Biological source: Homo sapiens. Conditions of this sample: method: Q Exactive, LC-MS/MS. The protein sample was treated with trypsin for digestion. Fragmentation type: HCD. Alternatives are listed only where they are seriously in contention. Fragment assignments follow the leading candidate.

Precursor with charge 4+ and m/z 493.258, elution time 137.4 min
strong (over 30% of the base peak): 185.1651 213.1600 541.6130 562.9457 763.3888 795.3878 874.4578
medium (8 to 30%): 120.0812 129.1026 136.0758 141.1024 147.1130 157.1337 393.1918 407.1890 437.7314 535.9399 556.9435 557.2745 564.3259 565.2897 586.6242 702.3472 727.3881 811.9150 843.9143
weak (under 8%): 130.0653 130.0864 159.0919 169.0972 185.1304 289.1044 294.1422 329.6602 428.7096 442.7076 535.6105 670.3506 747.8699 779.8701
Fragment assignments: {"147.1130": "y1 +K", "564.3259": "y4 +NRF", "727.3881": "y5 +Y", "874.4578": "y6 +F", "437.7314": "y6^2", "702.3472": "y10^2", "795.3878": "y11^2 +W", "843.9143": "y12^2 +P", "562.9457": "y12^3", "586.6242": "y13^3 +A", "213.1600": "b2 +VI", "129.1026": "y1-18", "130.0864": "y1-17", "670.3506": "y10-64^2", "763.3888": "y11-64^2", "811.9150": "y12-64^2", "185.1651": "a2", "141.1024": "internal AP-28", "157.1337": "internal IA-28", "169.0972": "internal AP", "185.1304": "internal IA", "120.0812": "F immonium", "136.0758": "Y immonium", "159.0919": "W immonium"}
Sequence: VIAPWRM[+15.9949]PEFYNRFK
Reliability: almost certain
Mods: oxidation on M7
Formula: C94H136N24O21S
Protein: Argininosuccinate synthase (ASS1, P00966)